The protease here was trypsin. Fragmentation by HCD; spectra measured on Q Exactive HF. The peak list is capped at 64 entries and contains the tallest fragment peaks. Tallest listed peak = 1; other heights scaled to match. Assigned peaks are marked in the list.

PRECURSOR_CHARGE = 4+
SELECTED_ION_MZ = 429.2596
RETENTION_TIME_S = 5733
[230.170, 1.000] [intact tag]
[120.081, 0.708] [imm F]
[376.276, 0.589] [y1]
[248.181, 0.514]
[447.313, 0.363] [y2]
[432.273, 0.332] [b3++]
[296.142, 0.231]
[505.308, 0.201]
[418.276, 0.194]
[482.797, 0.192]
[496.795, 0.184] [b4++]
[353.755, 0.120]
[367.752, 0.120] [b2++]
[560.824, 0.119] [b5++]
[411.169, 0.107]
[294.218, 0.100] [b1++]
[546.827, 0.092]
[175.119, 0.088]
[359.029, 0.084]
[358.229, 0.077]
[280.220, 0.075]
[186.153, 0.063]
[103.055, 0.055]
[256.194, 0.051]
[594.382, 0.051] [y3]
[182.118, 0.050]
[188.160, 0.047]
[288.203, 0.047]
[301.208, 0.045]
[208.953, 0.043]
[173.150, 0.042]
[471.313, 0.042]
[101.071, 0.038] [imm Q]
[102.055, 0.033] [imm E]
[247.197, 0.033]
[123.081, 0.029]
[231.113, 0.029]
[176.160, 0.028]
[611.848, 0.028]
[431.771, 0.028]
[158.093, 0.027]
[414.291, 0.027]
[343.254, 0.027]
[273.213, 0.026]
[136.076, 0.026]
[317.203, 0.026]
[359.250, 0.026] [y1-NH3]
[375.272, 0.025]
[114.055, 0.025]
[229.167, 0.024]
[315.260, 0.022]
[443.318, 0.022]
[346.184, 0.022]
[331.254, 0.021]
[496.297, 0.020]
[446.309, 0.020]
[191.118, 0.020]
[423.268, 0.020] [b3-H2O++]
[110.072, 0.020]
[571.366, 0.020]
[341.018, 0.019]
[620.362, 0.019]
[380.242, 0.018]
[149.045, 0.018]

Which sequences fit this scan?
- (tmt)-K(tmt)FEEQFAK(tmt) (almost certain, 99%)